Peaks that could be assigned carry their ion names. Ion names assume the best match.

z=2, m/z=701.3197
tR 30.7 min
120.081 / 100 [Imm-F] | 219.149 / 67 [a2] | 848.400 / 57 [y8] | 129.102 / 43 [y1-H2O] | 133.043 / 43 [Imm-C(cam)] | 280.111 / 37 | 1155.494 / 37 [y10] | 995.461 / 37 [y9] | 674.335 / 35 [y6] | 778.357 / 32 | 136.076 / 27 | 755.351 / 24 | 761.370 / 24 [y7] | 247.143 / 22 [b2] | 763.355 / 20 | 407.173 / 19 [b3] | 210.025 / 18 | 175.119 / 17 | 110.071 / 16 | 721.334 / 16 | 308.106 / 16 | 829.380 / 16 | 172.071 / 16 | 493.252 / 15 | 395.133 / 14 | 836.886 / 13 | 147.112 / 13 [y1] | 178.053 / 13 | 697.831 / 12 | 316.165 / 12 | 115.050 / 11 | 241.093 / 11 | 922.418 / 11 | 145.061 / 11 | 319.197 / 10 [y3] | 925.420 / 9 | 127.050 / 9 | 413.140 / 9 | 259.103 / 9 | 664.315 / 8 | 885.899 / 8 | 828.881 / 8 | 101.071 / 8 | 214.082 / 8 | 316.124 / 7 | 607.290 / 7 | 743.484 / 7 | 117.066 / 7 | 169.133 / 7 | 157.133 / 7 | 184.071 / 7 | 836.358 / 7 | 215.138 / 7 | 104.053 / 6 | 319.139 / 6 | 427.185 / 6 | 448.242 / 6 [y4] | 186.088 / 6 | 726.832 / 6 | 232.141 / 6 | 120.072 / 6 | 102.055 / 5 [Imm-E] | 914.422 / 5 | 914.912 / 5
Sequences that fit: {"FVC[+57.0215]FSSPEEATK": "confident, 99%"}
Chemical formula: C62H92N14O21S | Explained intensity: 48% | Cleavages seen: 8 of 11 | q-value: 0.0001 | Measured neutral mass: 1400.625 Da | Stretches of unproven order: F1-V2, P7-E8, A10-T11

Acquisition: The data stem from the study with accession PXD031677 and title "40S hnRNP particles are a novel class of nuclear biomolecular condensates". In terms of species, the sample is from Homo sapiens. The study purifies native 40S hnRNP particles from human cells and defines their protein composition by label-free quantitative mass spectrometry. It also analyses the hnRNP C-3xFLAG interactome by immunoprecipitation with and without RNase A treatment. The sample was digested using trypsin.